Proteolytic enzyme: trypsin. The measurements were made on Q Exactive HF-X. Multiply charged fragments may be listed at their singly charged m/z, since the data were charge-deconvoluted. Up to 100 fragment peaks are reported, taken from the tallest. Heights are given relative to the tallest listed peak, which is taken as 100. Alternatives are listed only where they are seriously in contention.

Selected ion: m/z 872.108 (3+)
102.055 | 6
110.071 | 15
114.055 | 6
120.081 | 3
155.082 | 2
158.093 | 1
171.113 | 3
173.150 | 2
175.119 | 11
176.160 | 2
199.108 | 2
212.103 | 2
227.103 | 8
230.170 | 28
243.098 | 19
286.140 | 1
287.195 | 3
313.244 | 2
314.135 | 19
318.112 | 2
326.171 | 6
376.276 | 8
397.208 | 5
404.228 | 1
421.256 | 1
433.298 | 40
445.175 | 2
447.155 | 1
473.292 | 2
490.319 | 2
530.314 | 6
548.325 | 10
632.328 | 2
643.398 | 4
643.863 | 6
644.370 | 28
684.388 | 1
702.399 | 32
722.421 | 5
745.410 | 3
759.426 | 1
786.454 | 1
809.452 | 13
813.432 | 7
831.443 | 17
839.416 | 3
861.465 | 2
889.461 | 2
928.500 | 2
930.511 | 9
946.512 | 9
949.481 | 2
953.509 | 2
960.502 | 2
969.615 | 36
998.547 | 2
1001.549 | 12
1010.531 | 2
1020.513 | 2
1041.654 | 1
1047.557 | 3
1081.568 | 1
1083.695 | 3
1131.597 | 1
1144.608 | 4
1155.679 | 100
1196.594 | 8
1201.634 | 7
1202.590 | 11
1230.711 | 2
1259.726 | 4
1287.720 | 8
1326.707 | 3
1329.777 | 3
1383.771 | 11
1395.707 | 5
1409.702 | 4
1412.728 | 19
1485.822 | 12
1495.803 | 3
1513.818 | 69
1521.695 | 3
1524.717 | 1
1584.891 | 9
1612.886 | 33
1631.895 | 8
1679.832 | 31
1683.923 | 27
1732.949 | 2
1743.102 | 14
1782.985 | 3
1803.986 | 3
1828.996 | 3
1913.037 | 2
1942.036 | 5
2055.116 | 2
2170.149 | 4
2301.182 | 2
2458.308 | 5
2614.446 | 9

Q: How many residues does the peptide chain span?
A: 22 residues.

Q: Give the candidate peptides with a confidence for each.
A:
1. [+42.0106]-AEAMDLGK[+229.1629]DPNGPTHSSTLFVR (confidence 0.99)

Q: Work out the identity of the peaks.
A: imm(E) (102.055); imm(H) (110.071); b(1) (114.055); imm(F) (120.081); y(1)-NH3 (158.093); y(1) (175.119); cleaved tag (230.170); b(2) (243.098); a(3) (286.140); b(3) (314.135); y(3)-NH3 (404.228); y(3) (421.256); b(4) (445.175); y(6) (722.421); y(7) (809.452); y(8)-H2O (928.500); y(8) (946.512); y(9) (1047.557); y(10) (1144.608); y(11) (1201.634); b(9) (1202.590); y(13)-NH3 (1395.707); y(13) (1412.728); y(16) (1942.036); y(17) (2055.116); y(18) (2170.149); y(19) (2301.182)

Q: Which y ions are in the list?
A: y1, y3, y6, y7, y8, y9, y10, y11, y13, y16, y17, y18 and y19.

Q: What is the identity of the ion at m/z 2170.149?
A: The signal at m/z 2170.149 corresponds to y(18), namely the last 18 residues (DLGKDPNGPTHSSTLFVR), charge 1+.

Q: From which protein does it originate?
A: Telomeric repeat-binding factor 2-interacting protein 1 (TERF2IP, Q9NYB0), residues 2 to 23.

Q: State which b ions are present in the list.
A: b1, b2, b3, b4 and b9.